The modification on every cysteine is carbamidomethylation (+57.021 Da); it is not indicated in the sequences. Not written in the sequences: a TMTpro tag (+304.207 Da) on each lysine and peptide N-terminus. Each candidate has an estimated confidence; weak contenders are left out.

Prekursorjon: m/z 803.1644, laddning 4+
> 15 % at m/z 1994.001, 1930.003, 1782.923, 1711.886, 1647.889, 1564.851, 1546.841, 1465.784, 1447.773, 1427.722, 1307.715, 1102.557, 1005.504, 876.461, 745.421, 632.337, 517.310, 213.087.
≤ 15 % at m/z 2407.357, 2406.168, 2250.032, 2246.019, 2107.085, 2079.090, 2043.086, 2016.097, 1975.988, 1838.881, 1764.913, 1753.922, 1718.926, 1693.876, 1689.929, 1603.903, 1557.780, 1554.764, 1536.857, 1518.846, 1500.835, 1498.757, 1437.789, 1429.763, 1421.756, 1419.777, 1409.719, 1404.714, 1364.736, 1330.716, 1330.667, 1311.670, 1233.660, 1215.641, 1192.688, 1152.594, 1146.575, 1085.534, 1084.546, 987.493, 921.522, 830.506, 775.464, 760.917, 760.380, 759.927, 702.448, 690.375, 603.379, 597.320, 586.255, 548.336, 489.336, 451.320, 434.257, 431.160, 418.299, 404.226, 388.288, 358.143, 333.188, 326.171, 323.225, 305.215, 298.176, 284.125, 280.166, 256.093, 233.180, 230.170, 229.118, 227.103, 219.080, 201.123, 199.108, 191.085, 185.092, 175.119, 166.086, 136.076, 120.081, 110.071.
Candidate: EYYKN[Deamidated]GTVM[Oxidation]APDLPEMLDLAGTR
Estimated probability: 99%
Mods: deamidation on N5 and oxidation on M9
Chemical formula: C129[13C]14H227N29[15N]4O45S2
Calculated monoisotopic mass: 3208.6281 Da
Mass error: +0.1 ppm
Share of listed intensity explained: 76%
Bond coverage: 21 of 22
From protein: Microtubule-associated protein 2 (Map2, P15146)
Location: 798-820
Organism: Rattus norvegicus
Residues whose order the peaks leave open: G21-T22
What each peak is: imm(Y) 136.076 | y1 175.119 | int PD-CO 185.092 | int M[Oxidation]A-CO 191.085 | int PE-CO 199.108 | int TV 201.123 | int PD 213.087 | int M[Oxidation]A 219.080 | int PE 227.103 | int DL 229.118 | int APD 284.125 | intact tag 305.215 | int PDL 326.171 | y3 333.188 | int PEM 358.143 | y4 404.226 | int M[Oxidation]APD 431.160 | b1 434.257 | y5 517.310 | int KN[Deamidated] 548.336 | int PEMLD 586.255 | b2 597.320 | y6 632.337 | y7 745.421 | b3 760.380 | y8 876.461 | y9-H2O 987.493 | y9 1005.504 | y10-H2O 1084.546 | y10-NH3 1085.534 | y10 1102.557 | b4 1192.688 | y11 1215.641 | b5 1307.715 | y12 1330.667 | b6 1364.736 | y13-H2O 1409.719 | y13 1427.722 | a7 1437.789 | b7-H2O 1447.773 | b7 1465.784 | y14 1498.757 | a8 1536.857 | b8-H2O 1546.841 | b8 1564.851 | b9-CH4SO 1647.889 | b9-H2O 1693.876 | b9 1711.886 | b10-CH4SO 1718.926 | b10-H2O 1764.913 | b10 1782.923

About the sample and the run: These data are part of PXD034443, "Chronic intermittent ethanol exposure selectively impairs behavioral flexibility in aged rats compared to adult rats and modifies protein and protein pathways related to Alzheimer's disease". Source species: Rattus norvegicus. Sample conditions: material: hippocampus; time: young adult (8 weeks old at start); tmt mix: ethanol gavage and water gavage rats; fraction: 22. The protease used was trypsin. Which instrument? Q Exactive HF.